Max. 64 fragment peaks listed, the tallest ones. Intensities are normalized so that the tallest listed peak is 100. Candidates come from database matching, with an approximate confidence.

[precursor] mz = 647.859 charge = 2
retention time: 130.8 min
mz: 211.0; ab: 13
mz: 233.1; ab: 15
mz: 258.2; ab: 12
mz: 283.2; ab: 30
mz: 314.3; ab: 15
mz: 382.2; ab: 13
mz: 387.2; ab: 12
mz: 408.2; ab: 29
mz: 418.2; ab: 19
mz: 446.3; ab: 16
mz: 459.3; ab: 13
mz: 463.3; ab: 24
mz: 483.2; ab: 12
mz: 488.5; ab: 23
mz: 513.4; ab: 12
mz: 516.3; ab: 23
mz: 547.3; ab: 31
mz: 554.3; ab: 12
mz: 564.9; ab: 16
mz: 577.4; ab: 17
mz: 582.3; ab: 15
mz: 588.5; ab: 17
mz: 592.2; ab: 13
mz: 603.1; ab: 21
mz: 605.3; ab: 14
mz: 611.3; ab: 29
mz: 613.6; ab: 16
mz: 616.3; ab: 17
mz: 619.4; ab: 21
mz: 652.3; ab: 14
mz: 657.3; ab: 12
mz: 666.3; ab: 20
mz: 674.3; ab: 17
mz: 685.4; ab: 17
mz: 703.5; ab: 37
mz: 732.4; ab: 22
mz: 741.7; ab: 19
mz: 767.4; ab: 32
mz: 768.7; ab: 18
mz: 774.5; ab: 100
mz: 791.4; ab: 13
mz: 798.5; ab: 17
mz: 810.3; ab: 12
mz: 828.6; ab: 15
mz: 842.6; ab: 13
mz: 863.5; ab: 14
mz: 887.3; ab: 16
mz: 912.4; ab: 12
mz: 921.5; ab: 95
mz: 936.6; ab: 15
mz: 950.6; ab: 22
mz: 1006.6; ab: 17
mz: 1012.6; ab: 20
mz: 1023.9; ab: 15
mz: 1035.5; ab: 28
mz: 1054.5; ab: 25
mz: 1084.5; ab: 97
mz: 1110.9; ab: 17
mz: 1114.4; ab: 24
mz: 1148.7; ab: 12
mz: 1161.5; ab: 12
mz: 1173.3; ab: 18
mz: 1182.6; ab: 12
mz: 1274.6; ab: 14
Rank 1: LPYFANTEVIK
Certainty: 0.99
Mods: none; Formula: C62H95N13O17; Monoisotopic mass: 1293.6969 Da; Explained intensity: 30%; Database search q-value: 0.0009; Protein's organism: Leishmania donovani; Observed mass: 1293.703 Da
Fragment ions: 592.2 (b5) | 685.4 (y6-18) | 703.5 (y6) | 774.5 (y7) | 921.5 (y8) | 936.6 (b8) | 1035.5 (b9) | 1084.5 (y9) | 1148.7 (b10)

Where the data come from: In terms of species, the sample is from Leishmania donovani. Recorded for this sample: strain: HU3; material: promastigote cells; time: mid-logarithmic growth phase; medium: RPMI with 10% fetal bovine serum and hemin. Enzymatic digestion was performed using trypsin. Instrument for these spectra: LTQ Orbitrap Velos. Expect fragment mass errors of up to 0.5 m/z.